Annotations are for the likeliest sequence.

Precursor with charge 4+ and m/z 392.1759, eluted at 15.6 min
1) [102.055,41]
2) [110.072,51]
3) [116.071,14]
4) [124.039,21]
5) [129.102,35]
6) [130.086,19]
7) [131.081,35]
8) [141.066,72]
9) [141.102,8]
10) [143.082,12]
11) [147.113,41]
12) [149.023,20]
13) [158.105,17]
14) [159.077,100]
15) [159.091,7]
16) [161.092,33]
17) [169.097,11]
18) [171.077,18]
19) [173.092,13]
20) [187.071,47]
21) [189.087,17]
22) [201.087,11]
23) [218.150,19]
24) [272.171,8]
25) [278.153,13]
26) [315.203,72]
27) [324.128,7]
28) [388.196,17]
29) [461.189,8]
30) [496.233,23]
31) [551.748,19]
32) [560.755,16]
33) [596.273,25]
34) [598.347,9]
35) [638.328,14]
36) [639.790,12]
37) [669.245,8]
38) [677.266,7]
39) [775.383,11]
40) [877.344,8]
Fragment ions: 159.077 [a2], 315.203 [y3], 110.072 [imm. H], 187.071 [b2], 102.055 [imm. E], 147.113 [y1], 129.102 [y1-18], 161.092 [int(TS-28)], 596.273 [y11^2], 496.233 [y9^2], 130.086 [y1-17], 551.748 [y10-18^2], 218.150 [y2], 171.077 [int(TS-18)], 158.105 [y3^2], 388.196 [y7^2], 189.087 [int(TS)], 560.755 [y10^2], 638.328 [y6], 173.092 [int(AE-28)], 639.790 [y12^2], 775.383 [y7], 169.097 [int(PA)], 201.087 [int(AE)], 141.102 [int(PA-28)], 461.189 [int(HDAH)], 324.128 [int(HDA)]
Sequences that fit: {"GETSAESEHDAHPAK": 0.99}
Modifications: none | Mass error: -0.6 ppm | Share of listed intensity explained: 75% | Bond coverage: 10 of 14 | Protein: Na(+)/H(+) exchange regulatory cofactor NHE-RF3 (Pdzk1, Q9JIL4) | Measured neutral mass: 1564.674 Da | Residues the ladder does not order: G1-E2, S7-E8, D10-H12

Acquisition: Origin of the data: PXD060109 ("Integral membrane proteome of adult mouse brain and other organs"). Organism(s): Mus musculus. Experimental condition: genotype: wild type; material: kidney; extract: integral membrane fraction (carbonate-extracted); time: adult. Protein cleavage by trypsin.